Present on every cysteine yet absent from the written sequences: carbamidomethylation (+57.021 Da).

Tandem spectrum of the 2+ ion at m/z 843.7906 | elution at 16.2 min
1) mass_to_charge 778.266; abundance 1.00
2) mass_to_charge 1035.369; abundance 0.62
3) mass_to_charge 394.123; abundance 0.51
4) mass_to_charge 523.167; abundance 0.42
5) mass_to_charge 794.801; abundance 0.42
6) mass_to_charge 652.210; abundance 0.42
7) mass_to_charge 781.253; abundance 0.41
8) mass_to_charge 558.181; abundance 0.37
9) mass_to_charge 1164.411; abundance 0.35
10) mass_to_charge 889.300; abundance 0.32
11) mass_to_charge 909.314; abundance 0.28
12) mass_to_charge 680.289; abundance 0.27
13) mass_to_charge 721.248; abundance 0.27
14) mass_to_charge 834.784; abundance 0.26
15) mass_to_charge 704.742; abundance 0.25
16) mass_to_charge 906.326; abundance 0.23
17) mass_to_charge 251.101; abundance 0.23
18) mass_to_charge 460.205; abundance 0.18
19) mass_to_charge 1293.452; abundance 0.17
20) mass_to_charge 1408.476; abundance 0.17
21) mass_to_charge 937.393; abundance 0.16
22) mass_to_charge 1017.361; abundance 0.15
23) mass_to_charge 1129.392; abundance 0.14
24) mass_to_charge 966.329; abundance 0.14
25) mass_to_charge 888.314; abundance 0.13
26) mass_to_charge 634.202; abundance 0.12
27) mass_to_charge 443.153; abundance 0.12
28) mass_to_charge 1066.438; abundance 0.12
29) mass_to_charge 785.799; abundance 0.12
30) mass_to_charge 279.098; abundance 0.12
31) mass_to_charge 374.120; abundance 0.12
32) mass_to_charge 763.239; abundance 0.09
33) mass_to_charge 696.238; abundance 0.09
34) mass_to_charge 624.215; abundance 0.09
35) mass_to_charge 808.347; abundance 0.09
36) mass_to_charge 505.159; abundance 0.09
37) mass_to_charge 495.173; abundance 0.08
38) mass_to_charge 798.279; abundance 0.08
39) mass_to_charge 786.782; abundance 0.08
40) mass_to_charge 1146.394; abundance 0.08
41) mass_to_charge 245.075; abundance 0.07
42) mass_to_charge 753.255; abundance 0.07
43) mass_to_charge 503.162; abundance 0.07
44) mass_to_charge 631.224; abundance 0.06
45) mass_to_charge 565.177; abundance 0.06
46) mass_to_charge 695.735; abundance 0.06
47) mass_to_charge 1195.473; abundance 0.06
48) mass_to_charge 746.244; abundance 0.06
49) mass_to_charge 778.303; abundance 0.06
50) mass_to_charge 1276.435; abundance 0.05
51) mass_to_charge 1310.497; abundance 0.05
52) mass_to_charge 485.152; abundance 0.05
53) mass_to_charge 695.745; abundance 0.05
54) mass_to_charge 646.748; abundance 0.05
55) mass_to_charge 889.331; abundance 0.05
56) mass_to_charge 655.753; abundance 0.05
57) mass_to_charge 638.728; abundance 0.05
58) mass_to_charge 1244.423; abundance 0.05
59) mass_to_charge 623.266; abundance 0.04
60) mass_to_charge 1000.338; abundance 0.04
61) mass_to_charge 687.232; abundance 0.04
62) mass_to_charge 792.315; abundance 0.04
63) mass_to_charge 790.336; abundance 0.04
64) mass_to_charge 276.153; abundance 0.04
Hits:
- DYDEEEQGYDS[+79.9663]EK (0.99)
Mods: phosphorylation on S11
Formula: C66H92N15O35P
Calculated monoisotopic mass: 1685.5618 Da
Precursor error: +2.9 ppm
Cleavages seen: 10 of 12
From protein: Serine/arginine-rich splicing factor 11 (SRSF11, Q05519)
Position in protein: 424-436
Protein's organism: Homo sapiens
Measured neutral mass: 1685.567 Da
Labelled peaks: [(245.08, "DE internal"), (251.10, "a2"), (276.15, "y2"), (279.10, "b2"), (374.12, "DEE internal"), (394.12, "b3"), (443.15, "y3"), (460.21, "y4-H3PO4"), (495.17, "a4"), (503.16, "DEEE internal"), (505.16, "b4-H2O"), (523.17, "b4"), (558.18, "y4"), (623.27, "y5-H3PO4"), (624.22, "a5"), (634.20, "b5-H2O"), (652.21, "b5"), (655.75, "y11-H3PO4²⁺"), (680.29, "y6-H3PO4"), (695.74, "y11-H2O²⁺"), (696.24, "y11-NH3²⁺"), (704.74, "y11²⁺"), (721.25, "y5"), (753.26, "a6"), (763.24, "b6-H2O"), (778.27, "y6"), (781.25, "b6"), (794.80, "prec-H3PO4²⁺"), (808.35, "y7-H3PO4"), (834.78, "prec-H2O²⁺"), (888.31, "y7-H2O"), (889.30, "y7-NH3"), (906.33, "y7"), (909.31, "b7"), (937.39, "y8-H3PO4"), (966.33, "b8"), (1017.36, "y8-H2O"), (1035.37, "y8"), (1066.44, "y9-H3PO4"), (1129.39, "b9"), (1146.39, "y9-H2O"), (1164.41, "y9"), (1195.47, "y10-H3PO4"), (1244.42, "b10"), (1276.44, "y10-NH3"), (1293.45, "y10"), (1310.50, "y11-H3PO4"), (1408.48, "y11")]

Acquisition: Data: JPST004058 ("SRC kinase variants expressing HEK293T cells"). This sample is of Homo sapiens origin. Conditions of this sample: strain: HEK293T; material: cell lysate; extract: TiO2 phosphopeptide enrichment. Peptides were produced with trypsin as the protease.